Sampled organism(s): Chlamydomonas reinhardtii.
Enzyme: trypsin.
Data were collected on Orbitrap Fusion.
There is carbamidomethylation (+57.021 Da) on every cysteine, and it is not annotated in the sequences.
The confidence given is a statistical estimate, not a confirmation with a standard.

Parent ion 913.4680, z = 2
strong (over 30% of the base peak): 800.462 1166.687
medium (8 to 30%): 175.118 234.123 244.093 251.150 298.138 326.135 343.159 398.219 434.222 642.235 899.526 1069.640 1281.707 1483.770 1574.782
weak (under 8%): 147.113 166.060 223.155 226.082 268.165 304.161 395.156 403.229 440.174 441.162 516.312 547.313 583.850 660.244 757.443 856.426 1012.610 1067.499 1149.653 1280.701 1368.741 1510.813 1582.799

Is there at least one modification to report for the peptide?
No, none to report.

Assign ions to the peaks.
175.118 = y1; 304.161 = y2; 403.229 = y3; 516.312 = y4; 800.462 = y7; 899.526 = y8; 1012.610 = y9; 1069.640 = y10; 1166.687 = y11; 583.850 = y11(2+); 1281.707 = y12; 1368.741 = y13; 1483.770 = y14; 244.093 = b2; 343.159 = b3; 660.244 = b6; 1149.653 = y11-NH3; 226.082 = b2-H2O; 326.135 = b3-NH3; 440.174 = b4-H2O; 441.162 = b4-NH3; 642.235 = b6-H2O; 268.165 = int. PGL

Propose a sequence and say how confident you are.
QDVDSDPGLVGNLLVER (almost certain, 99%)

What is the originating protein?
Tryptophan synthase beta chain-like PALP domain-containing protein (CHLRE_07g319320v5, A0A2K3DIX1), residues 136 to 152 (shared; other genes: 1).

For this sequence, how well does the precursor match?
By calculation the m/z is 913.4682, which means an error of -0.2 ppm.

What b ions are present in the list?
b2, b3 and b6.